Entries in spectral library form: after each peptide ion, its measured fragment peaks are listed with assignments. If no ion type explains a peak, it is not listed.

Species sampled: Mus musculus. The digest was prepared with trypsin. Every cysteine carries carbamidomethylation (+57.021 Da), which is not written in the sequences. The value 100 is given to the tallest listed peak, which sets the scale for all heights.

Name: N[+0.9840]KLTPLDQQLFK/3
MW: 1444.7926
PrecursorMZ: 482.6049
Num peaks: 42
101.071 17 imm Q
120.081 89 imm F
129.102 70 y1-H2O
130.086 29 y1-NH3
147.113 56 y1
183.149 22 internal PL-CO
187.144 6 internal LT-CO
197.128 5 internal LT-H2O
211.144 11 internal PL
214.155 6 internal QL-CO
215.139 8 internal LT
226.119 16 b2-H2O
227.102 5 b2-NH3
242.149 7 internal QL
244.092 17 internal DQ
244.130 7 b2
257.124 5 internal QQ
269.155 11 b5-H2O++
276.171 7 y2-H2O
278.160 11 b5++
294.181 48 y2
326.170 26 internal PLD
339.203 19 b3-H2O
357.213 9 b3
372.150 24 internal DQQ
407.265 22 y3
430.266 8 a4
440.249 27 b4-H2O
441.238 7 b4-NH3
458.260 100 b4
485.235 17 internal LDQQ
517.317 8 y4-H2O
518.296 11 y4-NH3
535.325 16 y4
537.304 17 b5-H2O
555.315 31 b5
582.290 6 internal PLDQQ
646.355 30 y5-NH3
663.381 21 y5
668.394 5 b6
778.408 71 y6
891.493 11 y7
Match confidence: secure, 99%

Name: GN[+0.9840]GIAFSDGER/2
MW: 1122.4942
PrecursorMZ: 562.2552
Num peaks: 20
102.055 4 imm E
120.081 5 imm F
145.060 3 a2
173.055 13 b2
175.119 15 y1
212.066 3 b3-H2O
230.076 21 b3
242.148 4 internal GIA
286.139 6 internal N[+0.9840]GI
315.165 42 a4
343.163 4 b4
361.183 34 y3
386.203 32 a5
396.187 5 b5-H2O
397.173 6 b5-NH3
414.198 13 b5
710.306 54 y6
781.346 100 y7
894.420 5 y8
951.445 5 y9
Match confidence: secure, 98%